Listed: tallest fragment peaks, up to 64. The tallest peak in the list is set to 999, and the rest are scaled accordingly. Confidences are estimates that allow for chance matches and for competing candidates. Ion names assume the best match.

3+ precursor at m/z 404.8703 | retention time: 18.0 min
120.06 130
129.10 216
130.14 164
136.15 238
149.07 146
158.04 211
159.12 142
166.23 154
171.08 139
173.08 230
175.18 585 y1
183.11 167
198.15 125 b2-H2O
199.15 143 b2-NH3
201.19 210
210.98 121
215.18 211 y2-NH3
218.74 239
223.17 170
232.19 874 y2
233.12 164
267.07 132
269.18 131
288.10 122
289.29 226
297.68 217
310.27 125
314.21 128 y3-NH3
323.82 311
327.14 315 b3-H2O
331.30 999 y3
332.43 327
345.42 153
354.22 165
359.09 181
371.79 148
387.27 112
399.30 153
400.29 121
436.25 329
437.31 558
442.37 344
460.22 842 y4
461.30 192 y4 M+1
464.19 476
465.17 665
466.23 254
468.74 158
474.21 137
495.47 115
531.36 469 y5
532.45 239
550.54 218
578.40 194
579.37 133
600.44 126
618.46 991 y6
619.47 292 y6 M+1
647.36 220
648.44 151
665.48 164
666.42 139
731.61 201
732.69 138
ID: QSEHLSAEVGR
Confidence: 99%
Modifications: none | Calculated mass: 1211.5895 Da | Mass error: -0.3 ppm | Intensity explained: 37% | Cleavages seen: 6 of 10 | Protein's organism: Methylorubrum extorquens

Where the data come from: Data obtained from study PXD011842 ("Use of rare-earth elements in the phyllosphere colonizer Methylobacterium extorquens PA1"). The sample originates from Methylorubrum extorquens PA1. The sample: strain: PA1; material: bacterial cells. Cleavage enzyme: trypsin. Fragmentation was carried out by HCD, with Orbitrap Fusion as the instrument. Fragments were measured at unit resolution, so match them within 0.5 m/z.